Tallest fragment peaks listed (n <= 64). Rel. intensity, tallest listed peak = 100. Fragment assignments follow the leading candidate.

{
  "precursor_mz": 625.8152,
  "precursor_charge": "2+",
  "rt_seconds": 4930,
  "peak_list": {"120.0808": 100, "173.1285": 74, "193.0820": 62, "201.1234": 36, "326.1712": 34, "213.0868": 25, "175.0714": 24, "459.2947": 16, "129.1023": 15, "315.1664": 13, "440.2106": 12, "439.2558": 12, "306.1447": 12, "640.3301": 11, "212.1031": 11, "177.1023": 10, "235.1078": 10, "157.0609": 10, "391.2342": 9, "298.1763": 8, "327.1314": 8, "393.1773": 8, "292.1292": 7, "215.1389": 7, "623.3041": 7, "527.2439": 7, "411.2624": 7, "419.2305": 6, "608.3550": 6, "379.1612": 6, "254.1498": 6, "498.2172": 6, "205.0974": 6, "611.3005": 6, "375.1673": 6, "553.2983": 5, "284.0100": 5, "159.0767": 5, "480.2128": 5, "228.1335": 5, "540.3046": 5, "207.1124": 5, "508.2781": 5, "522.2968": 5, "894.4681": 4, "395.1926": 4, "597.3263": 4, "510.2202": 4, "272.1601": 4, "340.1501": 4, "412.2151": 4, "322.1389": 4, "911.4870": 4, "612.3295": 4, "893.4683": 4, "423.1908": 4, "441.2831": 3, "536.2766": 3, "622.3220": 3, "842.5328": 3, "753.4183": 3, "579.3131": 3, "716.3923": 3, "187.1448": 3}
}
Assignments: F immonium 120.0808; internal TG 159.0767; a(2) 173.1285; y(2)-18 175.0714; internal GF-28 177.1023; internal IT-28 187.1448; y(2) 193.0820; b(2) 201.1234; internal GF 205.0974; internal FS-28 207.1124; internal NP 212.1031; internal PD 213.0868; internal IT 215.1389; internal LN 228.1335; internal FS 235.1078; internal ITG-18 254.1498; internal ITG 272.1601; internal GFS 292.1292; internal TGF 306.1447; b(3) 315.1664; y(3)-18 322.1389; internal PDI 326.1712; internal NPD 327.1314; y(3) 340.1501; y(4)-18 379.1612; internal TGFS 393.1773; b(4)-17 395.1926; b(4) 412.2151; internal ITGF 419.2305; internal PDII 439.2558; internal LNPD 440.2106; y(5)-18 480.2128; y(5) 498.2172; b(5)-17 510.2202; b(5) 527.2439; internal PDIIT 540.3046; internal PDIITG 597.3263; y(6) 611.3005; b(6)-18 622.3220; b(6)-17 623.3041; b(6) 640.3301; b(7) 753.4183; b(9)-18 893.4683; b(9)-17 894.4681; b(9) 911.4870
What it could be:
1. SLNPDIITGFSS: 0.99
Mods: none; Calculated monoisotopic mass: 1249.6190 Da; Error: -2.5 ppm; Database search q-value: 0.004; Species: Homo sapiens; Residues the ladder does not order: S1-L2, T8-G9

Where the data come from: The sample is from Homo sapiens. The study asks how the H3K27M histone mutation shapes HLA class I peptide presentation in paediatric diffuse midline glioma. Patient-derived H3K27M-mutant cell lines and isogenic lines with the mutant allele knocked out were profiled by immunopeptidomics, basal and after IFN-gamma stimulation. This subset holds the untreated BT245 parental and knockout samples, each as two acetonitrile fraction pools. Sample conditions: strain: BT245; material: cells; genotype: H3K27M knockout (mutant H3F3A allele disrupted); health: diffuse midline glioma, H3K27-altered; treatment: untreated; medium: tumour stem medium; extract: HLA class I immunoprecipitation (W6/32). The peptides went into the measurement without being digested by a protease. Spectra were recorded on Orbitrap Exploris 480 using HCD fragmentation.